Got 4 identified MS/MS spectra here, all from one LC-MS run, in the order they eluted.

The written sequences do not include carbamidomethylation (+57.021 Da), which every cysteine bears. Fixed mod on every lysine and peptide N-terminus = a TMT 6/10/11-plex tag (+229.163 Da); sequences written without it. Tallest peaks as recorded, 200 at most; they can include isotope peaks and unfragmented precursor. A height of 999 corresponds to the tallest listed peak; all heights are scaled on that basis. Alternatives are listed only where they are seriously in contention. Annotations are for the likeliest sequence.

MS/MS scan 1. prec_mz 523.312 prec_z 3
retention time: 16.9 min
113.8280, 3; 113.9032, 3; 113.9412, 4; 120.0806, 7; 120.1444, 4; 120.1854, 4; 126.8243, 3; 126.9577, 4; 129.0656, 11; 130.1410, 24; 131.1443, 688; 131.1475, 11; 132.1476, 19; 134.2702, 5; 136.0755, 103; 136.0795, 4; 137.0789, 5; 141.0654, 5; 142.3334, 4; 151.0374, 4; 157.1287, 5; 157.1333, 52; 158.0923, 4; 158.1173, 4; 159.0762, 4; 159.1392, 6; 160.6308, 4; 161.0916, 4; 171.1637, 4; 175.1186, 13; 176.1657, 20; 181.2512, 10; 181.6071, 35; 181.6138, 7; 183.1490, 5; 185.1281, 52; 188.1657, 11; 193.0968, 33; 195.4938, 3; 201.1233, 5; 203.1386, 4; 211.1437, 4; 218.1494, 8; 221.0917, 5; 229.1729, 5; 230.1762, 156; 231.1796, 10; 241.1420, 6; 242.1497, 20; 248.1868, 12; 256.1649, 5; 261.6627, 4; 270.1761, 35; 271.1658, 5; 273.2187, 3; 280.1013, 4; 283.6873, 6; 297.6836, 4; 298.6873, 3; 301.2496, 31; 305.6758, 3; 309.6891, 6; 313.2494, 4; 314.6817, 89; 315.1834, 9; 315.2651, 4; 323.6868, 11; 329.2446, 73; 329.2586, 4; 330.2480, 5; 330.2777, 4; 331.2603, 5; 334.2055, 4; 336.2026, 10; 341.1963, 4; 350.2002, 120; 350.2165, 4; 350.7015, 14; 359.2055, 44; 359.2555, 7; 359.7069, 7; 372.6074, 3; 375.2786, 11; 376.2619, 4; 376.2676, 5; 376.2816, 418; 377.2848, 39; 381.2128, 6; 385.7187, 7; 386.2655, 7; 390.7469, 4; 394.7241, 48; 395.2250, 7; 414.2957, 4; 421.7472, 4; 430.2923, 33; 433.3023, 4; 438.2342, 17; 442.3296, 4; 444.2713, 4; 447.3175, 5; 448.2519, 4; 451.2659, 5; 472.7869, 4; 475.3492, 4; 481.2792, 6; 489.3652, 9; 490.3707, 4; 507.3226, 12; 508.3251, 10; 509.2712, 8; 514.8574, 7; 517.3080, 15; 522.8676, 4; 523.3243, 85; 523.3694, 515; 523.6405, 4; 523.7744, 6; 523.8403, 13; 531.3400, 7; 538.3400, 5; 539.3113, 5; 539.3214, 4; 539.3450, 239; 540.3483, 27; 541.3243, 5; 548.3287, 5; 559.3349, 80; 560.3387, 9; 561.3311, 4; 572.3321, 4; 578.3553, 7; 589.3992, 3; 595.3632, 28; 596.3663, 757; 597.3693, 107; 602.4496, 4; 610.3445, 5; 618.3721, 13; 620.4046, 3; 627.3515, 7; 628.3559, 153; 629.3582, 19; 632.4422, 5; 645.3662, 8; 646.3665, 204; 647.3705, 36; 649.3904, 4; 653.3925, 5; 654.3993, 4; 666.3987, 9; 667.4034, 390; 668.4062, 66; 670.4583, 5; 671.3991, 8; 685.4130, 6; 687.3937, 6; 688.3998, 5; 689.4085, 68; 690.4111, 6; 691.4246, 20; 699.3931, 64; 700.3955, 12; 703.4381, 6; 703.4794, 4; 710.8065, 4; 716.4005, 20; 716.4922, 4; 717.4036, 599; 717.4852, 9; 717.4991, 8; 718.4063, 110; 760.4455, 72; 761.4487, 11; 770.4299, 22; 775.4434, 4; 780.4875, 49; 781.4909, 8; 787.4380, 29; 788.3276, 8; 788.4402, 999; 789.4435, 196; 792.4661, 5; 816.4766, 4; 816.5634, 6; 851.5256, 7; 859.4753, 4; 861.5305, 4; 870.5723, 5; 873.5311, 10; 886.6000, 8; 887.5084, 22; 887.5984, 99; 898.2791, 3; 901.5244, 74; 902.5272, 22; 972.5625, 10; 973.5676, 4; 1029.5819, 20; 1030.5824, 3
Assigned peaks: y1 +K at 376.2816, y2 +Y at 539.3450, y2^2 at 270.1761, y3 +G at 596.3663, y4 +A at 667.4034, y4^2 at 334.2055, y5 +L at 780.4875, y5^2 at 390.7469, y6 +A at 851.5256, b1 +V at 329.2446, b2 +T at 430.2923, b3 +E at 559.3349, b4 +S at 646.3665, b5 +A at 717.4036, b6 +A at 788.4402, b7 +L at 901.5244, b8 +A at 972.5625, b9 +G at 1029.5819, y1-17 at 359.2555, y2-17^2 at 261.6627, y3-18 at 578.3553, y4-18 at 649.3904, b3-18 at 541.3243, b4-18 at 628.3559, b5-18 at 699.3931, b6-18 at 770.4299, a1 at 301.2496, a3 at 531.3400, a4 at 618.3721, a5 at 689.4085, a6 at 760.4455, a7 at 873.5311, prec-18^3 at 517.3080, internal AG at 129.0656, internal SA-18 at 141.0654, internal AL-28 at 157.1333, internal SA at 159.0762, internal AL at 185.1281, internal LAG at 242.1497, immonium Y at 136.0755, tag reporter at 130.1410, tag reporter at 131.1443, tag reporter at 131.1475, tag reporter+i at 132.1476, immonium Y+i at 137.0789, b1+i at 330.2480, y1+i at 377.2848, y2+i at 540.3483, b3+i at 560.3387, y3+i at 597.3693, b4-18+i at 629.3582, b4+i at 647.3705, y4+i at 668.4062, a5+i at 690.4111, b5-18+i at 700.3955, b5+i at 718.4063, a6+i at 761.4487, y5+i at 781.4909, b6+i at 789.4435, b7+i at 902.5272, b8+i at 973.5676, b9+i at 1030.5824
What it could be:
#1 VTESAALAGYK [99%]
Intensity explained: 75% | Neutral mass: 1566.914 Da | Stretches of unproven order: none

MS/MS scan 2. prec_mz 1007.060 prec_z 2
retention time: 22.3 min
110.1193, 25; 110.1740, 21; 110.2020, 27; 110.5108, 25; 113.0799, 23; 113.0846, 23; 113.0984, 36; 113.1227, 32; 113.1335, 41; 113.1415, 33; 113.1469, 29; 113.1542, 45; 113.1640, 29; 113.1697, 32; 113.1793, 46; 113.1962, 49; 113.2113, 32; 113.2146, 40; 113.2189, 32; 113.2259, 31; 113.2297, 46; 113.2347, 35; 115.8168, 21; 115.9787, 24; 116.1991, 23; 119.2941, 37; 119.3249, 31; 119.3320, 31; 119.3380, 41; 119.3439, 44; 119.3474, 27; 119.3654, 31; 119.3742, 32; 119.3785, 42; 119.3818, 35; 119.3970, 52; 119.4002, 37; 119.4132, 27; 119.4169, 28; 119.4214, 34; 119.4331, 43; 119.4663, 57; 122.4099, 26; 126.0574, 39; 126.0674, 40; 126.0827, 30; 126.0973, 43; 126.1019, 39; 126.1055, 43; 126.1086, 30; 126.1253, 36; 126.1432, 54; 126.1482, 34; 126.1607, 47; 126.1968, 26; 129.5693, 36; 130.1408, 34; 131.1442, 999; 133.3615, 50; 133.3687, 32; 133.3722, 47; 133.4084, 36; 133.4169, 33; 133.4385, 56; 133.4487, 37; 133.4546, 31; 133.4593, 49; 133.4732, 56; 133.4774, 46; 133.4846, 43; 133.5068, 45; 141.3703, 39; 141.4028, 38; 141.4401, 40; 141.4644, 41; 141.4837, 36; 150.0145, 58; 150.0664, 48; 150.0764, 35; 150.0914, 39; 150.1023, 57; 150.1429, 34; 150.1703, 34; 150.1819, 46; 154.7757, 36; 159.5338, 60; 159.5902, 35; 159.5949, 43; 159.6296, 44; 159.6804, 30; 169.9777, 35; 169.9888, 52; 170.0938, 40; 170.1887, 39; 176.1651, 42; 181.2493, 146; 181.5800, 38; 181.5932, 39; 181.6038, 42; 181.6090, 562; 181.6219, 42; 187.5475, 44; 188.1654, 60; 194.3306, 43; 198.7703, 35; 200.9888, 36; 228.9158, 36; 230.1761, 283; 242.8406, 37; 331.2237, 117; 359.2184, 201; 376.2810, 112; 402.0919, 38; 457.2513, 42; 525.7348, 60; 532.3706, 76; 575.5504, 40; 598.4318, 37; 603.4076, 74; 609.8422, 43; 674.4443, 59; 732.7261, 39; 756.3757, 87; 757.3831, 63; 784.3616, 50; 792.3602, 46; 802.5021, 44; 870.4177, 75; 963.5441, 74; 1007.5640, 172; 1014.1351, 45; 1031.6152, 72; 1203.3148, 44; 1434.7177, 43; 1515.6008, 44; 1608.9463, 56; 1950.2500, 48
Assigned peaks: y1 +K at 376.2810, y3 +GV at 532.3706, y4 +A at 603.4076, y5 +A at 674.4443, b1 +E at 359.2184, b5 at 756.3757, b6 +N at 870.4177, a1 at 331.2237, tag reporter at 126.1253, tag reporter at 130.1408, tag reporter at 131.1442, b5+i at 757.3831
What it could be:
#1 EPANDNINLEAAGVK [90%]
Intensity explained: 24% | Neutral mass: 2012.105 Da | Stretches of unproven order: P2-D5, I7-E10, G13-V14

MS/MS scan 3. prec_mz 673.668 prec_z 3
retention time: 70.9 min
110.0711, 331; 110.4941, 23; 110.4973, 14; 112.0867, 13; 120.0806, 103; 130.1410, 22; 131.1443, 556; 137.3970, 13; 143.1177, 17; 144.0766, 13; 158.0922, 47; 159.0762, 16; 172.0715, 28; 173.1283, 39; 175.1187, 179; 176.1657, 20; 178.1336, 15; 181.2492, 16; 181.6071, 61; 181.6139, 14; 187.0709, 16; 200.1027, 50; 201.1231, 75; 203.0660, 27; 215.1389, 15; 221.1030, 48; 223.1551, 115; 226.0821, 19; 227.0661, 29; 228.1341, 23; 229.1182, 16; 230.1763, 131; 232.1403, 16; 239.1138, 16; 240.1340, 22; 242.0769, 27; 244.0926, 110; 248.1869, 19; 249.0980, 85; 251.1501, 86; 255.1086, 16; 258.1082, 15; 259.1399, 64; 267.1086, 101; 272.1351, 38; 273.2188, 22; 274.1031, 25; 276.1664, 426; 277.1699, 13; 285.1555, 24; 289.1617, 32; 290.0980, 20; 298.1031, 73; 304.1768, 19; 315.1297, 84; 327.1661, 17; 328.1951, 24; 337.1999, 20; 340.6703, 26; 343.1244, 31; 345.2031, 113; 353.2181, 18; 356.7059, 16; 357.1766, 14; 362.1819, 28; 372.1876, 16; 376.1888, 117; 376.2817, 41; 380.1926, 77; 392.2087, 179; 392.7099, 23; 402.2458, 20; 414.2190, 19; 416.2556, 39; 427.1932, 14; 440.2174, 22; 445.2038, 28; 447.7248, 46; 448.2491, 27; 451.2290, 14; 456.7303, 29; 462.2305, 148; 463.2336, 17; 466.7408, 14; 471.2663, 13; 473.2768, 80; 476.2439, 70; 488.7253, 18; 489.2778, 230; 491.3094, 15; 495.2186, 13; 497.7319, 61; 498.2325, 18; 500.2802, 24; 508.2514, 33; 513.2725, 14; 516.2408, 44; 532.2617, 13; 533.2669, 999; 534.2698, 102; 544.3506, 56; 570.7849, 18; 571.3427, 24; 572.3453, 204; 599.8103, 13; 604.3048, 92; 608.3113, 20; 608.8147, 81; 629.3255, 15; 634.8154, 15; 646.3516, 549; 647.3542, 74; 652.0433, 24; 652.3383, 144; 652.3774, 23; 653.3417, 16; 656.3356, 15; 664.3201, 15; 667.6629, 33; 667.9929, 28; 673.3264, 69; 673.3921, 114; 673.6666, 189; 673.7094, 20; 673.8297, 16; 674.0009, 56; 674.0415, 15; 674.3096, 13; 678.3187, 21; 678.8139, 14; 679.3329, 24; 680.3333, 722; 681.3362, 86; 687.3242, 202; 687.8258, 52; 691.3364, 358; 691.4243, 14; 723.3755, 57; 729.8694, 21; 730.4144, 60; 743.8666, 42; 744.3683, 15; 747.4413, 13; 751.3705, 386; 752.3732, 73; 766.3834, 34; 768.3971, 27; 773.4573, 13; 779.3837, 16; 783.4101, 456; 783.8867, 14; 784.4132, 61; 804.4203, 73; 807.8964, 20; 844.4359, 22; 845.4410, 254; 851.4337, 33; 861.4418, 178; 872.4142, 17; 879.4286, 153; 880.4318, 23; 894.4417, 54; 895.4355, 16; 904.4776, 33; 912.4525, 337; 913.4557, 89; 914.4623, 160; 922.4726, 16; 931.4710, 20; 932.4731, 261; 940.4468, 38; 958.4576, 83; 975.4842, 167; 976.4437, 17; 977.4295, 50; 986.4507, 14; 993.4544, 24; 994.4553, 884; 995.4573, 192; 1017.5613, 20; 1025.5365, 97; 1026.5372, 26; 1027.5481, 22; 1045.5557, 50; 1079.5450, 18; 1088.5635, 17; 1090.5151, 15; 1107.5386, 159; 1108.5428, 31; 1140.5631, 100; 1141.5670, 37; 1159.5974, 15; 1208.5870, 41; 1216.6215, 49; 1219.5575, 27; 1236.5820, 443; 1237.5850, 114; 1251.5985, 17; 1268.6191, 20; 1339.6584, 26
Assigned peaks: y1 +R at 175.1187, y2 +N at 289.1617, y7 at 879.4286, y7^2 at 440.2174, y8 +D at 994.4553, y8^2 at 497.7319, y9 +I at 1107.5386, b6 at 912.4525, b7 +I at 1025.5365, b8 +D at 1140.5631, y1-17 at 158.0922, y2-17 at 272.1351, y8-18 at 976.4437, y8-17 at 977.4295, y8-18^2 at 488.7253, y9-17 at 1090.5151, b6-18 at 894.4417, b9-18 at 1251.5985, prec-18^3 at 667.6629, prec^3 at 673.6666, immonium R-17 at 112.0867, tag reporter at 130.1410, tag reporter at 131.1443, y8^2+i at 498.2325, prec-18^3+i at 667.9929, prec^3+i at 674.0009, y7+i at 880.4318, b6+i at 913.4557, y8+i at 995.4573, b7+i at 1026.5372, b7+2i at 1027.5481, y9+i at 1108.5428, b8+i at 1141.5670
What it could be:
#1 DGYIAYIDELYNANR [90%]
Intensity explained: 23% | Neutral mass: 2017.982 Da | Stretches of unproven order: D1-Y6, E9-A13

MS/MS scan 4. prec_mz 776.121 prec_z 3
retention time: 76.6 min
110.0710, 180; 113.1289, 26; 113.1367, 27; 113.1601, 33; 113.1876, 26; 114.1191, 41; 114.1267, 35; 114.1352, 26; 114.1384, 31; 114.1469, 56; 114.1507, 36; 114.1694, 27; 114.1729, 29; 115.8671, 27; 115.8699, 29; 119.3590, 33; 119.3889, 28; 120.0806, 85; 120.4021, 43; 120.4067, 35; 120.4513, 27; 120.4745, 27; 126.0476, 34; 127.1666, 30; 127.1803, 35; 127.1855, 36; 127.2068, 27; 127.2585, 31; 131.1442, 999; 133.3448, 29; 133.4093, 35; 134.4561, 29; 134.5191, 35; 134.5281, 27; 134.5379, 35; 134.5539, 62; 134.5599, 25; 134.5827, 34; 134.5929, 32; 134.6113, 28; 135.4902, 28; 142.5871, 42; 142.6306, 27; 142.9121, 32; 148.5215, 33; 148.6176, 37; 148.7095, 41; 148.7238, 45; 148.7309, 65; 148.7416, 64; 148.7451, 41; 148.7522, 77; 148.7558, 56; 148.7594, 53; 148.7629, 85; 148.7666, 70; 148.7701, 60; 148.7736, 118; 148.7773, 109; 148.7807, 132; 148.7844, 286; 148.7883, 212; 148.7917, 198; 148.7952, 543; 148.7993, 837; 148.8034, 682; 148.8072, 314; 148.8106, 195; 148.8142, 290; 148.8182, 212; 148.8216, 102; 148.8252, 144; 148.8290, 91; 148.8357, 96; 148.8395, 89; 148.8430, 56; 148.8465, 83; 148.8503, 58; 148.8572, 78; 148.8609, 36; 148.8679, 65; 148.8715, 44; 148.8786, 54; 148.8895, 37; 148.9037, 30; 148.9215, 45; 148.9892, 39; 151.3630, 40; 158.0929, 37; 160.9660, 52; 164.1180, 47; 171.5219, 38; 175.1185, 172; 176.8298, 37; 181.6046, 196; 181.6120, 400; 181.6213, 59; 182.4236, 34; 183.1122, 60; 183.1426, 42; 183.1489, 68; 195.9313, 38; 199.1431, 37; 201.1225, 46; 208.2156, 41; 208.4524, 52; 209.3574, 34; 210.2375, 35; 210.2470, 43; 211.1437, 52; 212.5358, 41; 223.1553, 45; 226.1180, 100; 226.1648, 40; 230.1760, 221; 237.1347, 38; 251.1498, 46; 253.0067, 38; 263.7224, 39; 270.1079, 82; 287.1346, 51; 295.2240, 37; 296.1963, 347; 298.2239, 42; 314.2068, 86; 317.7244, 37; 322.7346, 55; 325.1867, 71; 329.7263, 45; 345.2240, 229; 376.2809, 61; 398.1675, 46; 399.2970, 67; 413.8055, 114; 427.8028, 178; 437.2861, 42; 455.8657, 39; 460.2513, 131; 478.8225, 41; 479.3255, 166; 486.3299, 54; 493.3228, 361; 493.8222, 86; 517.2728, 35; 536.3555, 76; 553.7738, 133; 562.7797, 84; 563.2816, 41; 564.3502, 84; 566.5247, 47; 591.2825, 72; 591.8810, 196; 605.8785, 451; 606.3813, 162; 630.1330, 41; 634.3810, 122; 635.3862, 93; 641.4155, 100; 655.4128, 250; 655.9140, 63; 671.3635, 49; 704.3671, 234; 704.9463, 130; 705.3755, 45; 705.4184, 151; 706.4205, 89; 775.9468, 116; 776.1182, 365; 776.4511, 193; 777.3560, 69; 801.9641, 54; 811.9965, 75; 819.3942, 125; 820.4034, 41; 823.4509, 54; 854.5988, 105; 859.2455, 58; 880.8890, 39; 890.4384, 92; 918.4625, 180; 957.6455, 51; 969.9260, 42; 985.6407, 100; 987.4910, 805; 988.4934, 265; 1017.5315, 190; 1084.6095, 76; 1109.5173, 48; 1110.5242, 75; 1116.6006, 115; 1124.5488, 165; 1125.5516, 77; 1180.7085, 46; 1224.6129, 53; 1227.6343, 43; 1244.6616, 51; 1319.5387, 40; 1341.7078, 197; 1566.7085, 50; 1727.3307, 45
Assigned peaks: y1 +R at 175.1185, y7 at 591.2825, y8 +L at 704.3671, y9 +D at 819.3942, y10 +V at 918.4625, y11 +V at 1017.5315, y12 +V at 1116.6006, y13 +Q at 1244.6616, y14 +P at 1341.7078, y14^2 at 671.3635, b2^2 +GK at 322.7346, b4 +PL at 854.5988, b4^2 at 427.8028, b5 +M at 985.6407, b5^2 at 493.3228, b7^2 +PQ at 605.8785, b8^2 +V at 655.4128, b9^2 +V at 704.9463, b11^2 +VD at 811.9965, y1-17 at 158.0929, y13-17 at 1227.6343, prec^3 at 776.1182, internal PQV at 325.1867, tag reporter at 131.1442, b5^2+i at 493.8222, b7^2+i at 606.3813, b8^2+i at 655.9140, y8+i at 705.3755, prec^3+i at 776.4511, y9+i at 820.4034
What it could be:
#1 GKPLMPQVVVDLGSGGTGR [99%]
Intensity explained: 26% | Neutral mass: 2325.341 Da | Stretches of unproven order: G1-K2, P3-L4, G13-G18

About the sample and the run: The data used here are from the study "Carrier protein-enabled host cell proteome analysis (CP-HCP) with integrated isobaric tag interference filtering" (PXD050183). Material from Escherichia coli was analysed. Recorded for this sample: strain: DH5-alpha; material: cell lysate digest; medium: LB broth. Cleavage enzyme: trypsin. Acquired on Orbitrap Fusion with HCD.